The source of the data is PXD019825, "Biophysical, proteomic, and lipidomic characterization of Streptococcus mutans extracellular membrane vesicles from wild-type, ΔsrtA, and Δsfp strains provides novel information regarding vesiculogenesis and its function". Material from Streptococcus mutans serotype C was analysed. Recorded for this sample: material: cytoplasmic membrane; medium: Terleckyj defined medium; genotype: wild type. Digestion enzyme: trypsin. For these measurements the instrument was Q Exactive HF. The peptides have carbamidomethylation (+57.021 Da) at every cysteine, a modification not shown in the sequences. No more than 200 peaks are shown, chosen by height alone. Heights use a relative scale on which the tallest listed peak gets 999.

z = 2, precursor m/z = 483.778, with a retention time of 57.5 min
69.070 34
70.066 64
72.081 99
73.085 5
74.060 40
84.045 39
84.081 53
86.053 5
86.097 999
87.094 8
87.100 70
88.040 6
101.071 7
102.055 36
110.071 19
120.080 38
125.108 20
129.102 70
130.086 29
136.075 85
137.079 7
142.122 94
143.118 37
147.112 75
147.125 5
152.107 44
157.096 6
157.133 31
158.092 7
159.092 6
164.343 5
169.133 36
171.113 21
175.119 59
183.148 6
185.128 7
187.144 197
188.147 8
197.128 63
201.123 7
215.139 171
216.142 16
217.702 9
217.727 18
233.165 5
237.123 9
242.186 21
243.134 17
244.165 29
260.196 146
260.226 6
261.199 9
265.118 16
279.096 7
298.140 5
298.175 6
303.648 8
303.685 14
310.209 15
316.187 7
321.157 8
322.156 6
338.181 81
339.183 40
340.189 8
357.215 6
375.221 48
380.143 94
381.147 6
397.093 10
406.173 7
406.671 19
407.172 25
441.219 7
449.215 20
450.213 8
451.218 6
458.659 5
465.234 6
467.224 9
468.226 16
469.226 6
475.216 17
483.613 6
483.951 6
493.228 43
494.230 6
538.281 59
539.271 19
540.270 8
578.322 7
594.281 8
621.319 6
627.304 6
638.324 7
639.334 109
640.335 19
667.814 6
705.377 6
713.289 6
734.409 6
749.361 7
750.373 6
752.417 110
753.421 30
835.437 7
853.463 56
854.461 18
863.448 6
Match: LTLTYDLK
Confidence in the match: firm
Formula: C45H75N9O14; Share of listed intensity explained: 68%; Species: Streptococcus mutans; Neutral mass: 965.541 Da
Annotation:
74.06 → immonium T
84.08 → immonium K-NH3
86.10 → immonium L/I
87.10 → immonium L/I 13C
88.04 → immonium D
129.10 → y1-H2O
130.09 → y1-NH3
136.08 → immonium Y
137.08 → immonium Y 13C
147.11 → y1
187.14 → a2
188.15 → a2 13C
197.13 → b2-H2O
215.14 → b2
216.14 → b2 13C
237.12 → TY-CO internal
242.19 → y2-H2O
260.20 → y2
261.20 → y2 13C
265.12 → TY internal
279.10 → YD internal
298.18 → TLT-H2O internal
310.21 → b3-H2O
316.19 → TLT internal
357.22 → y3-H2O
375.22 → y3
380.14 → TYD internal
381.15 → TYD internal 13C
493.23 → LTYD internal
494.23 → LTYD internal 13C
538.28 → y4
621.32 → y5-H2O
639.33 → y5
640.34 → y5 13C
734.41 → y6-H2O
752.42 → y6
753.42 → y6 13C
853.46 → y7
854.46 → y7 13C